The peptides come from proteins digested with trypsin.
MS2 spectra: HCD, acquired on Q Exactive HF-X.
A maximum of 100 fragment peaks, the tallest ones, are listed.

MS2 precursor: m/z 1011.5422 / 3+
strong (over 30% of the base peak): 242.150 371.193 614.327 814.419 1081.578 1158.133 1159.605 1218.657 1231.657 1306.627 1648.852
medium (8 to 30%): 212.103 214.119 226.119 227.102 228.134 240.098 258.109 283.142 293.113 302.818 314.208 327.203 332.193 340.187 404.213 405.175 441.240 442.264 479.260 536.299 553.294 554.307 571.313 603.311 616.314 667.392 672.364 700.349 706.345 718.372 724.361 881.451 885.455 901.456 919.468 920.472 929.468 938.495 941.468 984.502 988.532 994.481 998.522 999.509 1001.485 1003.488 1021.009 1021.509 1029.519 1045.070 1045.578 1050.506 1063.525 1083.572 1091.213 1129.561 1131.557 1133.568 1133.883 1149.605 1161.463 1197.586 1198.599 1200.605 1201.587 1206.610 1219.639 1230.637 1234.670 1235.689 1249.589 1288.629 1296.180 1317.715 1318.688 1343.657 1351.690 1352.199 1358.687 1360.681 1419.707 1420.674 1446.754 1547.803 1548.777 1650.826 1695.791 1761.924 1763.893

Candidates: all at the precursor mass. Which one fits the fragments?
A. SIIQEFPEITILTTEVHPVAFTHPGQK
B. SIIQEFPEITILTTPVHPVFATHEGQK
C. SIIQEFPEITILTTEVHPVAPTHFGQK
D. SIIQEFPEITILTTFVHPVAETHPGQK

Which one? C, SIIQEFPEITILTTEVHPVAPTHFGQK.

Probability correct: 0.99
Peak assignments: 314.208 [b3], 332.193 [y3], 340.187 [int(PEI)], 371.193 [int(IQE)], 405.175 [int(QEF)], 442.264 [b4], 479.260 [y4], 553.294 [b5-H2O], 571.313 [b5], 616.314 [y5], 700.349 [y6-NH3], 718.372 [b6], 814.419 [y7], 881.451 [y16^2], 885.455 [y8], 988.532 [y18^2], 1045.070 [y19^2], 1045.578 [y19^2 M+1], 1081.578 [y10], 1149.605 [b21-H2O^2], 1158.133 [y21^2], 1200.605 [y11-H2O], 1218.657 [y11], 1231.657 [y22^2], 1296.180 [y23^2], 1317.715 [y12], 1351.690 [y24-NH3^2], 1352.199 [y24-NH3^2 M+1], 1446.754 [y13], 1547.803 [y14], 1648.852 [y15], 1761.924 [y16]